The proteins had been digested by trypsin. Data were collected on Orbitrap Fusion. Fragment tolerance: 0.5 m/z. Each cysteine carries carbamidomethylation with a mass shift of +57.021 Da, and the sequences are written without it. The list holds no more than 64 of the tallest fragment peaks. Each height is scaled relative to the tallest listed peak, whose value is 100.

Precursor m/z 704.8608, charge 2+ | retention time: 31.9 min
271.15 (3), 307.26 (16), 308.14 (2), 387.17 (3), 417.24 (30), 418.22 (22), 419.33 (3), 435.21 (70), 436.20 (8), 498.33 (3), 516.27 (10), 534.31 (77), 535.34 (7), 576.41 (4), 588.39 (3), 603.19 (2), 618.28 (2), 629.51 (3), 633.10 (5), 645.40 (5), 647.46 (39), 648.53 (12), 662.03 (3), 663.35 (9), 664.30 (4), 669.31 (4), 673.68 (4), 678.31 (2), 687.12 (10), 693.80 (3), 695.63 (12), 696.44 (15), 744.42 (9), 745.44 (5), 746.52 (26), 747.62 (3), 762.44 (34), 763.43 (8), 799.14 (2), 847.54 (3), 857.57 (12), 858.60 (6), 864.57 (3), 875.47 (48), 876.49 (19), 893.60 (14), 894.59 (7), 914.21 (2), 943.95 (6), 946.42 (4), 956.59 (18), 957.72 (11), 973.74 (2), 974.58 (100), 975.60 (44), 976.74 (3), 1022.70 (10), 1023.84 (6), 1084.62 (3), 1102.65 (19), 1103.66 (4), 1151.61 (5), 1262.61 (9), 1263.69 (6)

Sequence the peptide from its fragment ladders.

Charge 2+ and m/z 704.8608 put the neutral mass of the precursor at 1407.707 Da.

y-ion series, C-terminus onward, starting at 19.018 (water plus a proton):
y2 307.26: +288.24 = a gap that could be C(+57.02) + K/Q
y3 435.21: +127.95 = K/Q
y4 534.31: +99.10 = V
y5 647.46: +113.15 = L/I
y6 746.52: +99.06 = V
y7 893.60: +147.08 = F
y8 1022.70: +129.10 = E
y9 1151.61: +128.91 = E
How far from the last y ion to MH+? 257.10 = a gap that could be A + W, or C(+57.02) + P, or E + K/Q, or R + T

Starting from a proton (1.007), the b series reads from the N-terminus:
b? 387.17: +386.16 = a gap that this step does not resolve
b? 516.27: +129.10 = E
b? 663.35: +147.08 = F
b? 762.44: +99.09 = V
b? 875.47: +113.03 = L/I
b? 974.58: +99.11 = V
b? 1102.65: +128.07 = K/Q
b? 1262.61: +159.96 = C(+57.02)
From the final b ion to the whole peptide (MH+ minus water): 128.09 = K/Q

These steps get as far as (257.10 Da)EEFVLV(K/Q)C(K/Q), leaving the gaps open. L is written for L/I.

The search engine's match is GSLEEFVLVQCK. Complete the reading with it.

257.10: GSL, 257.138 by calculation
Its calculated mass is 1407.707 Da, and the precursor gives 1407.707.

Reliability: 0.99
Fragment annotation: 974.58 b9, 534.31 y4, 435.21 y3, 875.47 b8, 975.60 b9 iso1, 647.46 y5, 762.44 b7, 417.24 y3-H2O, 746.52 y6, 1102.65 b10, 956.59 b9-H2O, 307.26 y2, 893.60 y7, 857.57 b8-H2O, 648.53 y5 iso1, 957.72 b9-H2O iso1, 516.27 b5, 1022.70 y8, 1262.61 b11, 663.35 b6, 744.42 b7-H2O, 763.43 b7 iso1, 436.20 y3 iso1, 535.34 y4 iso1, 894.59 y7 iso1, 858.60 b8-H2O iso1, 1263.69 b11 iso1, 1023.84 y8 iso1, 1151.61 y9, 645.40 b6-H2O, 1103.66 b10 iso1, 664.30 b6 iso1, 576.41 y9^2+, 387.17 b4, 498.33 b5-H2O, 747.62 y6 iso1, 1084.62 b10-H2O, 847.54 a8